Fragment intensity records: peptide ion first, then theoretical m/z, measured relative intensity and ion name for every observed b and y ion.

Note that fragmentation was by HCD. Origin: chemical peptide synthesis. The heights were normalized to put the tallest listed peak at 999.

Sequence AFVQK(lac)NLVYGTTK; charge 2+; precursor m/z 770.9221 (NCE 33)
	1322.731 124 <y11>
	1223.663 319 <y10>
	1095.604 601 <y9>
	895.488 714 <y8>
	760.399 260 <b6>
	668.361 307 <y6>
	612.335 157 <y10^2+>
	569.293 967 <y5>
	406.230 338 <y4>
	349.208 146 <y3>
	318.181 208 <b3>
	248.160 241 <y2>
	219.113 999 <b2>
	147.113 527 <y1>

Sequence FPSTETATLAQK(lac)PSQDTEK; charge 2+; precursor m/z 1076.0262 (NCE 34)
	1589.802 31 <y14>
	1488.754 44 <y13>
	1417.717 88 <y12>
	1316.669 103 <y11>
	1203.585 206 <y10>
	1132.548 66 <y9>
	1004.490 198 <y8>
	804.373 999 <y7>
	707.321 68 <y6>
	663.298 29 <b6>
	620.289 46 <y5>
	562.251 25 <b5>
	492.230 70 <y4>
	377.203 85 <y3>
	332.160 38 <b3>
	245.128 87 <b2>
	147.113 53 <y1>

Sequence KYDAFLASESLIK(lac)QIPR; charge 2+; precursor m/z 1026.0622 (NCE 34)
	1644.932 70 <y14>
	1573.895 149 <y13>
	1426.826 627 <y12>
	1313.742 999 <y11>
	1242.705 773 <y10>
	1155.673 259 <y9>
	939.599 112 <y7>
	826.515 233 <y6>
	809.419 88 <b7>
	738.382 120 <b6>
	713.430 279 <y5>
	625.298 113 <b5>
	513.314 168 <y4>
	478.230 261 <b4>
	407.193 246 <b3>
	385.256 154 <y3>
	292.166 138 <b2>
	272.172 496 <y2>
	175.119 668 <y1>

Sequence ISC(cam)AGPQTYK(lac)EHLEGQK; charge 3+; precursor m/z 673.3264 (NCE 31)
	1432.707 54 <y11>
	1304.648 218 <y10>
	1178.551 102 <b10>
	1040.537 335 <y8>
	843.893 85 <b14^2+>
	840.421 187 <y7>
	829.413 540 <y14^2+>
	793.894 999 <y13^2+>
	765.383 517 <y12^2+>
	711.378 137 <y6>
	652.828 60 <y10^2+>
	602.304 119 <y9^2+>
	586.265 109 <b6>
	520.772 78 <y8^2+>
	489.213 31 <b5>
	461.235 158 <y4>
	361.154 59 <b3>
	356.193 134 <y6^2+>
	332.193 253 <y3>
	275.171 14 <y2>
	201.123 481 <b2>
	147.113 641 <y1>

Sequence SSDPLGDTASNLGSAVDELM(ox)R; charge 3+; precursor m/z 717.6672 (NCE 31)
	1158.527 17 <b12>
	1045.443 106 <b11>
	993.467 833 <y9>
	936.445 353 <y8>
	931.452 121 <y18^2+>
	931.400 129 <b10>
	849.413 225 <y7>
	844.368 74 <b9>
	778.376 391 <y6>
	773.331 123 <b8>
	740.359 103 <y14^2+>
	679.308 999 <y5>
	672.284 161 <b7>
	564.281 285 <y4>
	557.257 100 <b6>
	553.779 45 <y10^2+>
	468.726 157 <y8^2+>
	389.692 253 <y6^2+>
	387.151 505 <b4>
	340.158 76 <y5^2+>
	322.154 24 <y2>
	290.098 361 <b3>
	175.119 645 <y1>
	175.071 135 <b2>